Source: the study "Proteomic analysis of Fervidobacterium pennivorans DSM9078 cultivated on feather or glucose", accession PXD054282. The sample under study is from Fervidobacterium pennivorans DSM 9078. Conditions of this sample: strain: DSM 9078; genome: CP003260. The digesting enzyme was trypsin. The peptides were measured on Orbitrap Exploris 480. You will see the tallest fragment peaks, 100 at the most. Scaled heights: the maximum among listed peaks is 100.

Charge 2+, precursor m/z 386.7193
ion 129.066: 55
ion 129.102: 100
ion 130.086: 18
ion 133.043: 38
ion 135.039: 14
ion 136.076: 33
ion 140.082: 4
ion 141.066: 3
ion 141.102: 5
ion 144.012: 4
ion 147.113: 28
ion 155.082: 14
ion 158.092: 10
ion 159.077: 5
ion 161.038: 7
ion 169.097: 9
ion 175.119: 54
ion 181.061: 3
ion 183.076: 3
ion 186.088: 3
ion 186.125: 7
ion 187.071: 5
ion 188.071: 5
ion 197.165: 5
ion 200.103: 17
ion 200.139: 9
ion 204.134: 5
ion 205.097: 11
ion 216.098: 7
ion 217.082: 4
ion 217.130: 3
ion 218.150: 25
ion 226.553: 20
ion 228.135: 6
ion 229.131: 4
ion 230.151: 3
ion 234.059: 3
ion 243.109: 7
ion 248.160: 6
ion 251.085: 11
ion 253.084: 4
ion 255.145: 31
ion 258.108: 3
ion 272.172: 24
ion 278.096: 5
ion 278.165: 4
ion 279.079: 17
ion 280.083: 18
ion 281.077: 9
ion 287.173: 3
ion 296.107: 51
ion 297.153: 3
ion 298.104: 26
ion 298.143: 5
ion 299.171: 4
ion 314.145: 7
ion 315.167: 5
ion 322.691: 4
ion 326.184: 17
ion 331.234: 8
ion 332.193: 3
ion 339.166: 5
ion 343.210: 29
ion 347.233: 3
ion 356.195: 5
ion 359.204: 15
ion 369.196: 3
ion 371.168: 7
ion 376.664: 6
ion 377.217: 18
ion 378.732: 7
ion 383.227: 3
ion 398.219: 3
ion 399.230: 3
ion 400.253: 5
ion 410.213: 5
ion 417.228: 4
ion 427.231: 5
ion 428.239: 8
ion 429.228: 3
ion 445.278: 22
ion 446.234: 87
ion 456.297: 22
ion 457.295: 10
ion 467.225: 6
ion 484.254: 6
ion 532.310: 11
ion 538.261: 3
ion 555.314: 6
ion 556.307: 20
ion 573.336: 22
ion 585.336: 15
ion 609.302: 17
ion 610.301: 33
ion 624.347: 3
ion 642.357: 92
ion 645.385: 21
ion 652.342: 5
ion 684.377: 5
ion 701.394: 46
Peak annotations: 129.066 = b2, 129.102 = y1-H2O, 130.086 = y1-NH3, 147.113 = y1, 200.103 = b3, 200.139 = y2-H2O, 218.150 = y2, 287.173 = y5++, 299.171 = internal NIA, 314.145 = internal AQN, 322.691 = y6++, 331.234 = y3, 356.195 = internal QNI, 371.168 = internal GAQN, 427.231 = internal AQNI, 445.278 = y4, 538.261 = b6-NH3, 556.307 = y5-NH3, 573.336 = y5, 609.302 = b7-NH3, 701.394 = y7
Candidate sequences:
* AGAQNIAK	99%
Modified residues: none | Molecular formula: C32H57N11O11 | Error: +0.2 ppm | Matched intensity: 30% | Bond coverage: 7 of 7 | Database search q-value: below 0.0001 | Source protein: Methyl-accepting chemotaxis protein (Ferpe_0367, H9UAG4) | Protein positions: 417-424 | Precursor neutral mass: 771.424 Da | Termini: one end was not made by the enzyme